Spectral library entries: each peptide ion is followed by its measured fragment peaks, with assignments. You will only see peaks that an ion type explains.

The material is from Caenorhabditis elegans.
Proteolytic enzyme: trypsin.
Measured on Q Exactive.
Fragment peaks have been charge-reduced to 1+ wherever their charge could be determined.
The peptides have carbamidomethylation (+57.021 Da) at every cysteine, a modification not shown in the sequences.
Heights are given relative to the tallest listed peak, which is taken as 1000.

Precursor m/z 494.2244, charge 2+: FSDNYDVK
add_peak(147.113, 800) "y1";
add_peak(203.066, 53) "SD internal";
add_peak(207.113, 748) "a2";
add_peak(230.077, 90) "DN internal";
add_peak(246.182, 635) "y2";
add_peak(317.110, 52) "SDN internal";
add_peak(361.208, 192) "y3";
add_peak(393.138, 79) "DNY internal";
add_peak(508.168, 91) "DNYD internal";
add_peak(524.274, 102) "y4";
add_peak(638.312, 133) "y5";
add_peak(753.338, 688) "y6";
add_peak(823.350, 57) "y7-NH3";
add_peak(840.372, 1000) "y7"
Estimated probability: 0.99

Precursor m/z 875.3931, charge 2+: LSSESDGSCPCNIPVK
add_peak(147.112, 250) "y1";
add_peak(197.130, 41) "PV internal";
add_peak(217.082, 131) "SE internal";
add_peak(270.144, 52) "b3-H2O";
add_peak(343.234, 1000) "y3";
add_peak(456.318, 53) "y4";
add_peak(827.448, 521) "y7";
add_peak(987.476, 113) "y8";
add_peak(1074.504, 139) "y9";
add_peak(1131.536, 109) "y10";
add_peak(1246.546, 109) "y11";
add_peak(1333.579, 91) "y12"
Estimated probability: 0.99

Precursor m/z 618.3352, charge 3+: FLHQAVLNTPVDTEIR
add_peak(169.133, 237) "PV-CO internal";
add_peak(175.119, 90) "y1";
add_peak(197.129, 41) "PV internal";
add_peak(266.124, 33) "HQ internal";
add_peak(288.202, 223) "y2";
add_peak(398.217, 90) "b3";
add_peak(415.221, 291) "y7++";
add_peak(518.291, 175) "y4";
add_peak(526.280, 32) "b4";
add_peak(597.313, 129) "b5";
add_peak(633.320, 499) "y5";
add_peak(696.379, 328) "b6";
add_peak(732.387, 250) "y6";
add_peak(809.465, 84) "b7";
add_peak(829.440, 1000) "y7"
Estimated probability: 0.99